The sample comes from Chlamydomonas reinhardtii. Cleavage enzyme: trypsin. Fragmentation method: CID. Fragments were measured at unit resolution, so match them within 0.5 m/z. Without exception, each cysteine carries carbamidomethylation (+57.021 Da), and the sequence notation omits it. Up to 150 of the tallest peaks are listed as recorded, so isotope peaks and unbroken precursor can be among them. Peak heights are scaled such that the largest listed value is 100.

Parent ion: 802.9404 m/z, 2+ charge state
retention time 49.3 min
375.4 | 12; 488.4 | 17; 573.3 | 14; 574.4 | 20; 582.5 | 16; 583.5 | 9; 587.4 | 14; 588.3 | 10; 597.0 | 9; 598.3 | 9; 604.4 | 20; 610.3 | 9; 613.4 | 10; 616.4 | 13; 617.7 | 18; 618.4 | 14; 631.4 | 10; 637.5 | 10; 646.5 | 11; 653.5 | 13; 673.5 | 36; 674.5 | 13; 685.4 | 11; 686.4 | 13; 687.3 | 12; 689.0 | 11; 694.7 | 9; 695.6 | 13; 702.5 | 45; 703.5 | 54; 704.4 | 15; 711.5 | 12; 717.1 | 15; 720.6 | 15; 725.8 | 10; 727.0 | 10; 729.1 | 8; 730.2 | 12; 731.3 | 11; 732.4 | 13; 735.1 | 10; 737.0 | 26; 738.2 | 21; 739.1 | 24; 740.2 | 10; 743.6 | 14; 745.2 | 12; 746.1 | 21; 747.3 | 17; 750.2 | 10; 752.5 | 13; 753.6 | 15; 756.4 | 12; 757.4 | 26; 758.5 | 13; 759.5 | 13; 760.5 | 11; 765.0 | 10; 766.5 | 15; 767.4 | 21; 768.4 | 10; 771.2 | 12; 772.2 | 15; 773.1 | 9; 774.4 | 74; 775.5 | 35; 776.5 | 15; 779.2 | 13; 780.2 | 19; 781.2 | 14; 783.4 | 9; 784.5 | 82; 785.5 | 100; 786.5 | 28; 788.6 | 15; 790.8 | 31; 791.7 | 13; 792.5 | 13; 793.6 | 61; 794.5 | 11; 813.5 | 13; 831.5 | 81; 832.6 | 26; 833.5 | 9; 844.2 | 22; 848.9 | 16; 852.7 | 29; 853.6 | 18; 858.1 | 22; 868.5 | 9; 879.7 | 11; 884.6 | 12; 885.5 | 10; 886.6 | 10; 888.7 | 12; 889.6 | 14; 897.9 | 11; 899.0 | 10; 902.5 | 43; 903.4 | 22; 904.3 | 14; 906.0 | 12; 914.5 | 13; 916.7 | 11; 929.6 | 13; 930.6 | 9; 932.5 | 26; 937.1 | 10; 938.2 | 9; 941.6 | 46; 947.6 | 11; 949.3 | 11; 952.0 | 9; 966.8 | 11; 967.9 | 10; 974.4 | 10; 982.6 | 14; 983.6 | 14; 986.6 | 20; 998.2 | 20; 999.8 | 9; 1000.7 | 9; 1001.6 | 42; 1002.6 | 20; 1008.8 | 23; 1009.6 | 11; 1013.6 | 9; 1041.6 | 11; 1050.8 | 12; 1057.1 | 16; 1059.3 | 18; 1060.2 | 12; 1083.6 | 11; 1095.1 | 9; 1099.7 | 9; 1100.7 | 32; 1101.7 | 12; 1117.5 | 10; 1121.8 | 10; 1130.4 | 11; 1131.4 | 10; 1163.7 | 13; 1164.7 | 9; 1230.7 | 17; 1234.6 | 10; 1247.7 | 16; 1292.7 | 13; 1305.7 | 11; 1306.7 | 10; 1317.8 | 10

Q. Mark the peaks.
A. y3 375.4, y4 488.4, y5 616.4, y6 673.5, y8 831.5, y9 902.5, y10 1001.6, y11 1100.7, y12 1247.7, b6 604.4, b7 703.5, b10 932.5, b12 1117.5, b13 1230.7, b14 1317.8, b6-NH3 587.4, b7-H2O 685.4, b7-NH3 686.4, b10-H2O 914.5, b8 or y7 774.4, b9-H2O or y8-H2O 813.5, parent-H2O^2+ 793.6, y6 13C 674.5, b7 13C 704.4, y8 13C 832.6, y9 13C 903.4, y10 13C 1002.6, y11 13C 1101.7

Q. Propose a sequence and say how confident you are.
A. GSNVFVVAGTGQLSIR (almost certain)

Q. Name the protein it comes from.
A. Uncharacterized protein (CHLRE_02g081250v5, A0A2K3E0L8), residues 80 to 95.

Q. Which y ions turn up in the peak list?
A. y3, y4, y5, y6, y8, y9, y10, y11 and y12.